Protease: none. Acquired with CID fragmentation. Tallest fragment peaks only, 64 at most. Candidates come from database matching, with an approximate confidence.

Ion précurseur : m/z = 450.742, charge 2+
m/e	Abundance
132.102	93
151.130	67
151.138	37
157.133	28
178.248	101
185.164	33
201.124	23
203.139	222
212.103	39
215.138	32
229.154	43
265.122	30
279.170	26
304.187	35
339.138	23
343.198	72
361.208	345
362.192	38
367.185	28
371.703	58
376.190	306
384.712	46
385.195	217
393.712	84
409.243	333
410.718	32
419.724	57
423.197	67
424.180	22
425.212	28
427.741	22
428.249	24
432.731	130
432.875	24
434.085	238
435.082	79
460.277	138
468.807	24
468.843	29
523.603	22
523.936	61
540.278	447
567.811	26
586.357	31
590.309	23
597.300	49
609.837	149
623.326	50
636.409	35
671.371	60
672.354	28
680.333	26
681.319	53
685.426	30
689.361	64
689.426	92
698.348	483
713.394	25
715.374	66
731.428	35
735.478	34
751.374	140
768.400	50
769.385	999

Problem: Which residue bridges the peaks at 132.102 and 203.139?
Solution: The gap is 71.037, which matches alanine (A), residue mass 71.037.

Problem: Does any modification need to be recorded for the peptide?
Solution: Modifications to report: none.

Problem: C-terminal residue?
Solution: That is leucine or isoleucine (L/I).

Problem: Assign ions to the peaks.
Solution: 132.102 is y1 +L; 203.139 is y2 +A; 304.187 is y3 +T; 361.208 is y4 +G; 460.277 is y5 +V; 212.103 is b2 +NP; 540.278 is b5 +TQV; 597.300 is b6 +G; 698.348 is b7 +T; 769.385 is b8 +A; 343.198 is y4-H2O; 671.371 is y7-H2O; 672.354 is y7-NH3; 423.197 is b4-H2O; 424.180 is b4-NH3; 680.333 is b7-H2O; 681.319 is b7-NH3; 751.374 is b8-H2O

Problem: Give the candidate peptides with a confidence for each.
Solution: NPTQVGTAL
Estimated probability: 0.99
Next best: none in contention